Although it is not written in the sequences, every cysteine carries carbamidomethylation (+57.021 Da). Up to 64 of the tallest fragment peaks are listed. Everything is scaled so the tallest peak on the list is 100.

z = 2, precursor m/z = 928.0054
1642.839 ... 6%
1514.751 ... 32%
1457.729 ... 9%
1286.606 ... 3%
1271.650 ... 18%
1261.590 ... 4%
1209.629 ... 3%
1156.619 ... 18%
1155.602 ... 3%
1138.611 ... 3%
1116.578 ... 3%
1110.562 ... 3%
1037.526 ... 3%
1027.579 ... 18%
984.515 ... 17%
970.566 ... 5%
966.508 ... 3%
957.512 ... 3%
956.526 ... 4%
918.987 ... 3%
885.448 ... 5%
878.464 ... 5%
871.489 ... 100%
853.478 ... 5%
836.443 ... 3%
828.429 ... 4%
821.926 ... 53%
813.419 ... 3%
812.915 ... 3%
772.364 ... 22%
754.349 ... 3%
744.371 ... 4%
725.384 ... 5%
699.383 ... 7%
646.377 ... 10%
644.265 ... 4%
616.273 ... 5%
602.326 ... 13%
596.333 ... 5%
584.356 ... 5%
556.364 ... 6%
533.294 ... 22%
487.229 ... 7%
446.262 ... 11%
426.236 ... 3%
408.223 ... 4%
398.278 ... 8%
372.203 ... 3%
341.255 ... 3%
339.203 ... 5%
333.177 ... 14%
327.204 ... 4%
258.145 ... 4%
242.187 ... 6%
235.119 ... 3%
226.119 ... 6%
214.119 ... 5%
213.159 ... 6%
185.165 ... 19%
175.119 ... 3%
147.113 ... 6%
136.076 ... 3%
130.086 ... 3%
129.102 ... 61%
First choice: VIKGWDEGVPQLSLGEK, 99%
PTMs: none
Elemental formula: C84H135N21O26
Error: +4.1 ppm
Matched intensity: 83%
Bonds covered: 14 of 16
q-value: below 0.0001
From protein: Peptidyl-prolyl cis-trans isomerase (fklB, Q0RKE4)
Taxon: Frankia alni
Peak annotations: y8 (871.489); y1-H2O (129.102); y15^2 (821.926); y14 (1514.751); y5 (533.294); a2 (185.165); y12 (1271.650); y11 (1156.619); y10 (1027.579); b9 (984.515); y3 (333.177); y4 (446.262); y6 (646.377); y13 (1457.729); b4 (398.278); b6 (699.383); internal KGWD (487.229); y15 (1642.839); internal PQ (226.119); y1 (147.113); a5 (556.364); internal IK (242.187); b2 (213.159); b5 (584.356); b8 (885.448); y8-H2O (853.478); internal PQL (339.203); y16^2 (878.464); y9 (970.566); a9 (956.526); y2-H2O (258.145); b7 (828.429); internal PQLS (426.236); y15-NH3^2 (813.419); b11 (1209.629); b9-H2O (966.508); y1-NH3 (130.086); y11-H2O (1138.611); y15-H2O^2 (812.915); internal KGW (372.203); b3 (341.255)

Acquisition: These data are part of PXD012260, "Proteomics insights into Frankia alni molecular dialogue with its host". The sample is from Frankia alni ACN14a. Conditions of this sample: strain: ACN14a. enzyme=trypsin. Recorded on Q Exactive.